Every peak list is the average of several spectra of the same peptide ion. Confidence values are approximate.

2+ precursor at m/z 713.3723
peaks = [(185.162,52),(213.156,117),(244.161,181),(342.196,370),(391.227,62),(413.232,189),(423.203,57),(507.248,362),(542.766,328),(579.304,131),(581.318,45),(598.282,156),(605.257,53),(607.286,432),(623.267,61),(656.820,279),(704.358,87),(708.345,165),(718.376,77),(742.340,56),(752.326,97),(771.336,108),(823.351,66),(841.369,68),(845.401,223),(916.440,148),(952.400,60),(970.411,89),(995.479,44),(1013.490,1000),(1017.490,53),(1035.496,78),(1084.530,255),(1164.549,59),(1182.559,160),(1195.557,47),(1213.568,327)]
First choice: LVEAPAHESTFPK - 99%
Mods: none; Molecular formula: C65H100N16O20; Theoretical neutral mass: 1424.7300 Da; Residues whose order the peaks leave open: S9-T10, P12-K13
Assigned peaks:
m/z 185.162: a(2)
m/z 213.156: b(2)
m/z 244.161: y(2)
m/z 342.196: b(3)
m/z 391.227: y(3)
m/z 413.232: b(4)
m/z 423.203: y(7)++
m/z 507.248: y(9)++
m/z 542.766: y(10)++
m/z 579.304: y(5)
m/z 581.318: b(6)
m/z 598.282: y(11)-H2O++
m/z 607.286: y(11)++
m/z 623.267: internal PAHEST
m/z 656.820: y(12)++
m/z 704.358: precursor-H2O++
m/z 708.345: y(6)
m/z 718.376: b(7)
m/z 845.401: y(7)
m/z 916.440: y(8)
m/z 995.479: y(9)-H2O
m/z 1013.490: y(9)
m/z 1017.490: b(10)-H2O
m/z 1035.496: b(10)
m/z 1084.530: y(10)
m/z 1164.549: b(11)-H2O
m/z 1182.559: b(11)
m/z 1195.557: y(11)-H2O
m/z 1213.568: y(11)

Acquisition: Sample origin: Zea mays. Spectra were acquired by CID fragmentation.